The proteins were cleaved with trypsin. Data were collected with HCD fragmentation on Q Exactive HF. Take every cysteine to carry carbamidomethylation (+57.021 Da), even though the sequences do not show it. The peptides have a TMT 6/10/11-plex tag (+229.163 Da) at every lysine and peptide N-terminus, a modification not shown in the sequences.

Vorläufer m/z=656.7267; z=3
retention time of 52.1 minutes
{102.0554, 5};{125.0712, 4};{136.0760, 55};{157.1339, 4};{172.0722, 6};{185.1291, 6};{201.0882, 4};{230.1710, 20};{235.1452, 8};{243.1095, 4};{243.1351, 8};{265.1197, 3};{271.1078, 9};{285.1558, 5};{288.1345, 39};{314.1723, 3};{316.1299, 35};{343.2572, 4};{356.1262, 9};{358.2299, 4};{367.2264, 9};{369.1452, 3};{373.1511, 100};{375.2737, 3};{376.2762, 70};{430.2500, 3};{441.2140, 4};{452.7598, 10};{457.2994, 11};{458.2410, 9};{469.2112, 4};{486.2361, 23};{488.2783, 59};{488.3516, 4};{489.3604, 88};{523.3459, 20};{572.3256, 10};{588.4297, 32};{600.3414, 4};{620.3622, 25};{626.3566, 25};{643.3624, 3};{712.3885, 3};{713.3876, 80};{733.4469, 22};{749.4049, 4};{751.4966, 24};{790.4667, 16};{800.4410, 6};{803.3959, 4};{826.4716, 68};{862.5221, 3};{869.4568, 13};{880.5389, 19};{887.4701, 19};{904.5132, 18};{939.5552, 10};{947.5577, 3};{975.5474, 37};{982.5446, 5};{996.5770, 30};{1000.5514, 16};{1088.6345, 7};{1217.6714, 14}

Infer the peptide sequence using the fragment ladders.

Precursor: m/z 656.7267; charge: 3+; neutral mass: 1967.158 Da.

Starting from water plus a proton (19.018), the y series reads from the C-terminus:
y1 376.2762: +357.2584 = K(+229.16)
y2 489.3604: +113.0842 = L/I
y3 588.4297: +99.0693 = V
y4 751.4966: +163.0669 = Y
y5 880.5389: +129.0423 = E
Remainder from the last y ion to MH+: 1087.63 = residues not identified by this step

b-ion ladder, read starting at the N-terminus, from a single proton (1.007):
b1 358.2299: +357.2226 = Q with the terminal +229.16
b2 457.2994: +99.0695 = V
b3 620.3622: +163.0628 = Y
b4 733.4469: +113.0847 = L/I
b5 790.4667: +57.0198 = G
b6 904.5132: +114.0465 = N
b7 975.5474: +71.0342 = A
b8 1088.6345: +113.0871 = L/I
b9 1217.6714: +129.0369 = E

Match: QVYIGNALEYVLK, calculated mass 1967.150 Da. The ladders do not distinguish L from I.

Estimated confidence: confident
Fragment annotation: y1 (376.2762), y2 (489.3604), y3 (588.4297), y4 (751.4966), y5 (880.5389), b1 (358.2299), b2 (457.2994), b3 (620.3622), b4 (733.4469), b5 (790.4667), b6 (904.5132), b7 (975.5474), b8 (1088.6345), b9 (1217.6714), y5-H2O (862.5221), a7 (947.5577), int(GNA) (243.1095), int(IGN) (285.1558), int(ALE) (314.1723), immonium E (102.0554), immonium Y (136.0760), cleaved tag (230.1710)